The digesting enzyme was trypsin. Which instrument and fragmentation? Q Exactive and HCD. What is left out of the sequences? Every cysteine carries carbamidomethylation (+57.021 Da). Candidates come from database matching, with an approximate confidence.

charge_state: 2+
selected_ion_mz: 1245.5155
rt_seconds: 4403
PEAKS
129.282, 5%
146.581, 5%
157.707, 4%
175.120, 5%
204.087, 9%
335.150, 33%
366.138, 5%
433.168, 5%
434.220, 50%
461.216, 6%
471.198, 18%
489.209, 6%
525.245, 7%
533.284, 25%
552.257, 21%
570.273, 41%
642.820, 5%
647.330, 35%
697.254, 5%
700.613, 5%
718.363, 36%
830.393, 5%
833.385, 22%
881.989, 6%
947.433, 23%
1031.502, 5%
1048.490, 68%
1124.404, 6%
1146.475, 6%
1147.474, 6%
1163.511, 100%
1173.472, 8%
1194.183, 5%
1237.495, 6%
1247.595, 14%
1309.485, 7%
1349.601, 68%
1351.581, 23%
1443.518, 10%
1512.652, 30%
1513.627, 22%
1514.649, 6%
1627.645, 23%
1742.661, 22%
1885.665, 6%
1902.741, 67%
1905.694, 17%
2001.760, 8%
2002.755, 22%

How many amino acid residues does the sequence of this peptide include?
It contains 21 residues.

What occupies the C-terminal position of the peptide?
Arginine, written R.

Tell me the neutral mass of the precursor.
2489.016 Da, where the mass equals 2 times (m/z − 1.00728).

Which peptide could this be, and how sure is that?
* GSWGTVCDDYWDTNDANVVCR | very strong

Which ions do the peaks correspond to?
175.120 y1
335.150 y2
434.220 y3
461.216 a5
471.198 b5-H2O
489.209 b5
533.284 y4
570.273 b6-H2O
647.330 y5
718.363 y6
833.385 y7
947.433 y8
1048.490 y9
1146.475 y10-NH3
1147.474 y10-NH3 M+1
1163.511 y10
1173.472 y19²⁺
1309.485 b11-H2O
1349.601 y11
1512.652 y12
1902.741 y15

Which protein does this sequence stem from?
Scavenger receptor cysteine-rich domain-containing protein DMBT1 (DMBT1, Q9UGM3), residues 253 to 273.

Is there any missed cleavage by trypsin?
There are none.